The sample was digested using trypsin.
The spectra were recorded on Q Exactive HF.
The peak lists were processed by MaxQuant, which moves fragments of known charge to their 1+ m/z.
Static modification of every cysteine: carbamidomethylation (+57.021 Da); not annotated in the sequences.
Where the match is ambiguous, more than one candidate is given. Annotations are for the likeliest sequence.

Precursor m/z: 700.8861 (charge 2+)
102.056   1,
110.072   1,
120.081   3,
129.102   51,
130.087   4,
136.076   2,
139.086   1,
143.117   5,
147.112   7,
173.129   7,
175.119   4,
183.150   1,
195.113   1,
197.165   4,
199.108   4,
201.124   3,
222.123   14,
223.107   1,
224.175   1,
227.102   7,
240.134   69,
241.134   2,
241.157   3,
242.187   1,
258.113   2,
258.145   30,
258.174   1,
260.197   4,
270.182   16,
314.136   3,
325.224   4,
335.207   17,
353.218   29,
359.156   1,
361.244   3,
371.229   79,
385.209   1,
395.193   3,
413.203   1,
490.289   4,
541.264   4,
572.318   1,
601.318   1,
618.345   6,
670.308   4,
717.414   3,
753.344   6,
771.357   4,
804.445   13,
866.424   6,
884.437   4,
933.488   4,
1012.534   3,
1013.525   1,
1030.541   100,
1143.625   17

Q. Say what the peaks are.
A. y1 +K (147.11), y2 +I (260.20), y3 +T (361.24), y4 +E (490.29), y5 +Q (618.35), y6 +V (717.41), y7 +S (804.45), y8 +E (933.49), y9 +P (1030.54), y10 +L (1143.63), y10++ (572.32), b2 +EK (258.15), b3 +L (371.23), y1-H2O (129.10), y1-NH3 (130.09), y2-H2O (242.19), y5-NH3 (601.32), y9-H2O (1012.53), b2-H2O (240.13), b3-H2O (353.22), a1 (102.06), internal PE-CO (199.11), internal PE (227.10), internal PES (314.14), internal QET (359.16), internal PESV (413.20), internal PESVQ (541.26), internal PESVQE (670.31)

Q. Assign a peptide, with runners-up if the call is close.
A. EKLPESVQETIK - very strong

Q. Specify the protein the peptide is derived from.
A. AMP-activated protein kinase glycogen-binding domain-containing protein (BJF96_g7066, A0AA45AK35), residues 387 to 398 (not unique: other genes encoding it, 1).

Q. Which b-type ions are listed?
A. b2 and b3.

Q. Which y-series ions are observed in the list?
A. y1, y2, y3, y4, y5, y6, y7, y8, y9 and y10.

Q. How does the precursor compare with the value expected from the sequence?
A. Error in ppm: +1.3 (calculated m/z 700.8852).